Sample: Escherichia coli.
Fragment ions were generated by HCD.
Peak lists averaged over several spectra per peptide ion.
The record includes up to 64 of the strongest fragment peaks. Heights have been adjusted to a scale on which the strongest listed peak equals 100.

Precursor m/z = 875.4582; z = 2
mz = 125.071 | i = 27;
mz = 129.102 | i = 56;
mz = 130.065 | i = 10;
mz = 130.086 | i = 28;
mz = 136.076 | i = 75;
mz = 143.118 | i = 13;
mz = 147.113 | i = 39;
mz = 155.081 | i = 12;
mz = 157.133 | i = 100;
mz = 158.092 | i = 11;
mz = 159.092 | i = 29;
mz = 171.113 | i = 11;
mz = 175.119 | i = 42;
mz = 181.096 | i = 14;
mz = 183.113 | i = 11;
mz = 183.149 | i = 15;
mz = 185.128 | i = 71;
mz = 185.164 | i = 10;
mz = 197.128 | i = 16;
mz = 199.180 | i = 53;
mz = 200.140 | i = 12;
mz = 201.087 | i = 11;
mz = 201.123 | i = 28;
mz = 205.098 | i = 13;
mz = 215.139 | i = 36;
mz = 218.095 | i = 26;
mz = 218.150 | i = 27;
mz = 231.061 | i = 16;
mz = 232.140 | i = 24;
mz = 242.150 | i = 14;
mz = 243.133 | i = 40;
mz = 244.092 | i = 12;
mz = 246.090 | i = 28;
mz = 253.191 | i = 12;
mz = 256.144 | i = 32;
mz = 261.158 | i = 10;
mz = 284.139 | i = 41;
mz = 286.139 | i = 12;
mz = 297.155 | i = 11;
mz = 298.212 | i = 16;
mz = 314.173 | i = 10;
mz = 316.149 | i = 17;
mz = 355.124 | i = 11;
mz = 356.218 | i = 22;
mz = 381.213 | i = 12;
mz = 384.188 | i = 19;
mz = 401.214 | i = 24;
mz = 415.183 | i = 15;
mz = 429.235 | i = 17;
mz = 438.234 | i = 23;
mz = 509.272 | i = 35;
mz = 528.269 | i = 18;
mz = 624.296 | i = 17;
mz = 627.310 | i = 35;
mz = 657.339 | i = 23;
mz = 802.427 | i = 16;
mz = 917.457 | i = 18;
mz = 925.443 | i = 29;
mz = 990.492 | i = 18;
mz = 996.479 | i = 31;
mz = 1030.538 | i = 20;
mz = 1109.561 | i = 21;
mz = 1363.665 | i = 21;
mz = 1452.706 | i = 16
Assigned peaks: y(1) +K (147.113); y(2) +A (218.150); y(3) +Y (381.213); y(4) +G (438.234); y(5) +A (509.272); y(6) +D (624.296); y(9) +GML (925.443); y(10) +A (996.479); y(11) +L (1109.561); y(14) +N(+0.98)DI (1452.706); b(2) +AI (185.128); b(3) +I (298.212); b(5) +N(+0.98)D (528.269); y(1)-H2O (129.102); y(1)-NH3 (130.086); y(2)-H2O (200.140); y(2)-NH3 (201.123); a(2) (157.133); internal LAG (242.150); internal DAG (244.092); immonium Y (136.076)
Match: AIIN(+0.98)DILAGMLDAGYAK (0.99)
Formula: C78H128N18O25S
Intensity explained: 44%
Bond coverage: 12 of 16
Stretches of unproven order: A1-I2, N4-D5, G9-L11